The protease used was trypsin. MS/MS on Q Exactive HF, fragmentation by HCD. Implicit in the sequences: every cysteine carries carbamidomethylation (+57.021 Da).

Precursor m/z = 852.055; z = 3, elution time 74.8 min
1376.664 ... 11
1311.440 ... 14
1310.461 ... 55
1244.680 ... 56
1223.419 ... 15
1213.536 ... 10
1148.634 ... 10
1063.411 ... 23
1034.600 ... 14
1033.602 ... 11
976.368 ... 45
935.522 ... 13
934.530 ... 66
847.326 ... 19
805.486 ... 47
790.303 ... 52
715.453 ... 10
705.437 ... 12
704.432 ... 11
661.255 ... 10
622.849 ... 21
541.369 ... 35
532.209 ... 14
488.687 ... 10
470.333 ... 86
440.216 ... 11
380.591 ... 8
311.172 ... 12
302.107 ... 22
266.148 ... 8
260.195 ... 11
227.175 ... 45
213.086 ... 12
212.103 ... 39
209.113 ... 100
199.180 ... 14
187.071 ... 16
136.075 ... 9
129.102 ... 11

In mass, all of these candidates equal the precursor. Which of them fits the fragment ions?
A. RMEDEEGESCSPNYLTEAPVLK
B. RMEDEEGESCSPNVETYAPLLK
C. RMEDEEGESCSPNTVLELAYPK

B, that is, RMEDEEGESCSPNVETYAPLLK. Ion types: b and y; matched: 13 for A, 18 for B and 12 for C.

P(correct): 0.99
Peak identities: {"129.102": "y1-H2O+", "136.075": "immonium Y", "187.071": "internal EG", "199.180": "internal LL-CO", "212.103": "internal PN", "227.175": "internal LL", "260.195": "y2+", "311.172": "internal PNV", "440.216": "internal PNVE", "470.333": "y4+", "488.687": "b8++", "532.209": "b4+", "541.369": "y5+", "622.849": "y11++", "661.255": "b5+", "704.432": "y6+", "790.303": "b6+", "805.486": "y7+", "847.326": "b7+", "934.530": "y8+", "976.368": "b8+", "1033.602": "y9+", "1034.600": "y9+ isotope", "1063.411": "b9+", "1223.419": "b10+", "1244.680": "y11+", "1310.461": "b11+"}